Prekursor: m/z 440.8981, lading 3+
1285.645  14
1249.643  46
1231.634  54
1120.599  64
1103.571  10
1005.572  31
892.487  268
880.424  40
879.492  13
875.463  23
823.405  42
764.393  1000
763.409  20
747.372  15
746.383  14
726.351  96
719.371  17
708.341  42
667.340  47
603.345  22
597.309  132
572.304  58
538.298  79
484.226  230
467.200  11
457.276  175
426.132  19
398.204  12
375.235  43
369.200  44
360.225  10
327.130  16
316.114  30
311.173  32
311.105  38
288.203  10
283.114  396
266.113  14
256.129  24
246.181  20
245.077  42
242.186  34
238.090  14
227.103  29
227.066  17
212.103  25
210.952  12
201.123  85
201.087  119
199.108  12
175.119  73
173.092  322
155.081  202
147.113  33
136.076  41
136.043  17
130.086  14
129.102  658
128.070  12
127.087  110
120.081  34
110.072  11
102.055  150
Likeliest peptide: unassigned
Observed mass: 1319.672 Da

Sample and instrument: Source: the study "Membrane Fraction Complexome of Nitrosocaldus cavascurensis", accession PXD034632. The sample under study is from Candidatus Nitrosocaldus cavascurensis. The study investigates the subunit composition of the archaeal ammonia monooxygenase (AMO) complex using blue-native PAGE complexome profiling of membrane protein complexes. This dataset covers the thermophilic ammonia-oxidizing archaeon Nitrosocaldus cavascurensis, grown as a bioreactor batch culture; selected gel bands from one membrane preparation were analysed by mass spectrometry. Experimental condition: material: cell membrane fraction; medium: freshwater medium with 1 mM ammonium chloride and 1 mM pyruvate; setting: bioreactor batch culture at 68 °C, pH 7.0; extract: n-dodecyl-beta-D-maltoside solubilized membrane proteins, blue-native PAGE gel bands. The protease here was trypsin. Analysis was carried out on Q Exactive HF. These are deconvoluted peaks, so an ion of higher charge, the precursor included, can appear at its 1+ m/z.